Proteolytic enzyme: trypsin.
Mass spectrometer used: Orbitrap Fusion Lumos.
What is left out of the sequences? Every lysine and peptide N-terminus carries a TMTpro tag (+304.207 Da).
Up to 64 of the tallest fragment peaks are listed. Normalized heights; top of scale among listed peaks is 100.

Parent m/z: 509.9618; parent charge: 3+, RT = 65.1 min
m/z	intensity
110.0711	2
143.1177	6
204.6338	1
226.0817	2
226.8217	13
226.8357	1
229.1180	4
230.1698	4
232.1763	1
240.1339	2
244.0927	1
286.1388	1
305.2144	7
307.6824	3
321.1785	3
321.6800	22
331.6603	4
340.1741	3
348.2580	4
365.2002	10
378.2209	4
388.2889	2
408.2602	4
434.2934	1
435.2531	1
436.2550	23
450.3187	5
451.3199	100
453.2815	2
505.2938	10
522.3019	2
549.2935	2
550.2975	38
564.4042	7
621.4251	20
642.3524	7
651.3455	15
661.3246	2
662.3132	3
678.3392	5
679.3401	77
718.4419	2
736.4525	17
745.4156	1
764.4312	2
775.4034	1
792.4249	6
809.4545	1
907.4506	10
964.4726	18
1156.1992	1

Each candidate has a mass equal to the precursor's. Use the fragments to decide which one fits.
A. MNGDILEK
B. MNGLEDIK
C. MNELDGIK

The answer is MNELDGIK, option C. The counts of b and y ions that match are 3 for A, 5 for B and 10 for C.

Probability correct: 99%
Peaks accounted for: 226.0817 (internal-NE-H2O), 229.1180 (internal-LD), 244.0927 (internal-NE), 286.1388 (internal-LDG), 305.2144 (whole tag), 408.2602 (a1), 434.2934 (y1-NH3), 436.2550 (b1), 451.3199 (y1), 522.3019 (a2), 550.2975 (b2), 564.4042 (y2), 621.4251 (y3), 651.3455 (a3), 661.3246 (b3-H2O), 662.3132 (b3-NH3), 679.3401 (b3), 718.4419 (y4-H2O), 736.4525 (y4), 764.4312 (a4), 775.4034 (b4-NH3), 792.4249 (b4), 907.4506 (b5), 964.4726 (b6)